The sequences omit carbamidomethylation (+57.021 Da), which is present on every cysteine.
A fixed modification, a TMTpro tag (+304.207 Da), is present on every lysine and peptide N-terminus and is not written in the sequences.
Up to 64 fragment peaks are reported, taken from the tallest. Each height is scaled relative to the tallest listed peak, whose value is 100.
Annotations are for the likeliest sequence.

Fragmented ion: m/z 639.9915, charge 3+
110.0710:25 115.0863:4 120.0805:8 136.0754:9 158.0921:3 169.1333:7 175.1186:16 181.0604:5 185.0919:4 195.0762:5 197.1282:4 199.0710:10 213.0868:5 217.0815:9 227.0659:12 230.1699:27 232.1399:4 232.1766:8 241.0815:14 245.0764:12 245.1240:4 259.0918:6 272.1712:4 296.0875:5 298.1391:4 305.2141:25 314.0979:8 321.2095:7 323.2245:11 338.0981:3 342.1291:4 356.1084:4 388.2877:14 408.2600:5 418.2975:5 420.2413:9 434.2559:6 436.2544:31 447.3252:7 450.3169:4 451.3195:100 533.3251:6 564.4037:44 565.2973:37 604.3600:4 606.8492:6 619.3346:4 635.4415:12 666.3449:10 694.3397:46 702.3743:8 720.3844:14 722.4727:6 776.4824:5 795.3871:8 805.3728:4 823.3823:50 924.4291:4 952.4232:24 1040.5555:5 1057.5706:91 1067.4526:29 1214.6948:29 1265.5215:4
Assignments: [(451.3195, "y1 +K"), (564.4037, "y2 +L"), (635.4415, "y3 +A"), (722.4727, "y4 +S"), (436.2544, "b1 +M"), (565.2973, "b2 +E"), (694.3397, "b3 +E"), (823.3823, "b4 +E"), (952.4232, "b5 +E"), (1067.4526, "b6 +D"), (805.3728, "b4-H2O"), (1265.5215, "b8-H2O"), (408.2600, "a1"), (666.3449, "a3"), (795.3871, "a4"), (924.4291, "a5"), (199.0710, "int ES-H2O"), (217.0815, "int ES"), (227.0659, "int ED-H2O"), (241.0815, "int EE-H2O"), (245.0764, "int ED"), (259.0918, "int EE"), (305.2141, "cleaved tag")]
Best candidate: MEEEEDESALK
Reliability: 99%
Other contenders: -
Modified residues: only the fixed ones
Calculated monoisotopic mass: 1916.9534 Da
Precursor mass error: -0.4 ppm
Species: Mus musculus
Observed mass: 1916.953 Da

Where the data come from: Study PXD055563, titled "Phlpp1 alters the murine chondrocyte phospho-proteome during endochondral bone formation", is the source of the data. Sample origin: Mus musculus. Sample conditions: material: chondrocytes; extract: total protein (unenriched); fraction: 08. Peptides were produced with trypsin as the protease. Mass spectrometer used: Orbitrap Fusion Lumos.